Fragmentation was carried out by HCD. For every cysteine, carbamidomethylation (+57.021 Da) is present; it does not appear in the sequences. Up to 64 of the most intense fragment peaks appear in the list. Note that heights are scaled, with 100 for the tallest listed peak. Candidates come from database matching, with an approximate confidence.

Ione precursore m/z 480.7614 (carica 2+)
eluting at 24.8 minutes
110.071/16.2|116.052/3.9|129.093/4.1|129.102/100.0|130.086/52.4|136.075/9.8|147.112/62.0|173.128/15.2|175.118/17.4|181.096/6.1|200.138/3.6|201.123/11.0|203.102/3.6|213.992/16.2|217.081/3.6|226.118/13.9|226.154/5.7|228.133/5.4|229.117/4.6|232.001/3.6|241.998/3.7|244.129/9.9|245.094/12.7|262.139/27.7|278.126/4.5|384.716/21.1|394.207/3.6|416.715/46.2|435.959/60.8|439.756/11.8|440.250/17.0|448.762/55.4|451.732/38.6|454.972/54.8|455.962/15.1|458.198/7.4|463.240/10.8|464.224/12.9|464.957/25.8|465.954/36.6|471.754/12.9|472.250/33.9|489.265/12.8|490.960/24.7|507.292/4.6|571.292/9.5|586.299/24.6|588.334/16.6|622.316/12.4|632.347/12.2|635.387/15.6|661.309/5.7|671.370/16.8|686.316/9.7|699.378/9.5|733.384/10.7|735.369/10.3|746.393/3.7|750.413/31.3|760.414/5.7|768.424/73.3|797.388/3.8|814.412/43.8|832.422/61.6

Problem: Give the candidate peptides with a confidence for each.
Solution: KPM(+15.99)VNLDK, secure, 99%

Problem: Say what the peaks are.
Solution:
- y1-H2O, 129.10
- y1-NH3, 130.09
- y1, 147.11
- b2, 226.15
- y2-H2O, 244.13
- y2, 262.14
- y7-CH4SO 2+, 384.72
- y7 2+, 416.72
- p-CH4SO 2+, 448.76
- p-H2O 2+, 471.75
- y4, 489.27
- internal PM(+15.99)VNL, 571.29
- b5, 586.30
- y5, 588.33
- b6-CH4SO, 635.39
- y6-CH4SO, 671.37
- internal PM(+15.99)VNLD, 686.32
- b6, 699.38
- y6, 735.37
- b7-CH4SO, 750.41
- y7-CH4SO, 768.42
- b7-NH3, 797.39
- b7, 814.41
- y7, 832.42

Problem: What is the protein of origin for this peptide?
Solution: SAP domain-containing ribonucleoprotein (SARNP, P82979), residues 142 to 149.

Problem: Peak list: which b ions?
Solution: b2, b5, b6 and b7.

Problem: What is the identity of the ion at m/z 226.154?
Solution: Identity of m/z 226.154: b2 - the first 2 residues (KP), charge 1+.

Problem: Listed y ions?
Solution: y1, y2, y4, y5, y6 and y7.